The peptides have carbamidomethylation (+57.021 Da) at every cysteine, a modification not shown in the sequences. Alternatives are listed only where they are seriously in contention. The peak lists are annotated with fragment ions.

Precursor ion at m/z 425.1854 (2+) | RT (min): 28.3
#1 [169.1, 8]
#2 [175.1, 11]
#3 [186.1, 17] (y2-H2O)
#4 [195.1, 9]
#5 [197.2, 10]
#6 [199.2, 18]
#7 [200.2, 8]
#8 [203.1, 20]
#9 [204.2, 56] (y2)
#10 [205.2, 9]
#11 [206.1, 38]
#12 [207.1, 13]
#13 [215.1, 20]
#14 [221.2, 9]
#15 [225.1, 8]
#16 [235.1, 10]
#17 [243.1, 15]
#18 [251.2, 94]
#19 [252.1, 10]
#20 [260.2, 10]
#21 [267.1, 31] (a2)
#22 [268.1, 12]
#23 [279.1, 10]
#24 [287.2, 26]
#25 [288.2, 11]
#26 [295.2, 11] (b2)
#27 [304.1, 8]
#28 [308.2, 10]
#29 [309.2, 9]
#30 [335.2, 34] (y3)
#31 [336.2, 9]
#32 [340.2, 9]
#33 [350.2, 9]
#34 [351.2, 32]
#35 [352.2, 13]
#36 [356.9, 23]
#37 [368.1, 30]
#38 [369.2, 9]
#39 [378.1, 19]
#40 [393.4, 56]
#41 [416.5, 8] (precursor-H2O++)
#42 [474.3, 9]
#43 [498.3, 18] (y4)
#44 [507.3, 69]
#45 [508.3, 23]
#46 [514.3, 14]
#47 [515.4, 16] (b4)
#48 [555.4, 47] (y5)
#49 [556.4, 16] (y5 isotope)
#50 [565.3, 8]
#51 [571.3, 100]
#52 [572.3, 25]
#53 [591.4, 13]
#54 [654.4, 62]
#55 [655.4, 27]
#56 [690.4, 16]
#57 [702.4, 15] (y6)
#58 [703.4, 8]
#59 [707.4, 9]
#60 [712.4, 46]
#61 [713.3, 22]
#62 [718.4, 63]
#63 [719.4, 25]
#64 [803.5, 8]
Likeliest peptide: M(+15.99)FGYMGK (70%); or MFGYM(+15.99)GK (30%)
Precursor neutral mass: 848.356 Da

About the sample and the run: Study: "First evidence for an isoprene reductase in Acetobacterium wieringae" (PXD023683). Conditions of this sample: organism: enrichment culture (Acetobacterium wieringae and Comamonas sp.); material: cells; medium: H2/bicarbonate minimal medium; treatment: isoprene; time: 10 days. Digestion enzyme: trypsin. The peptide ions were fragmented by HCD; the mass spectrometer was Orbitrap Fusion Lumos. Fragment masses are of low resolution, good to about 0.5 m/z.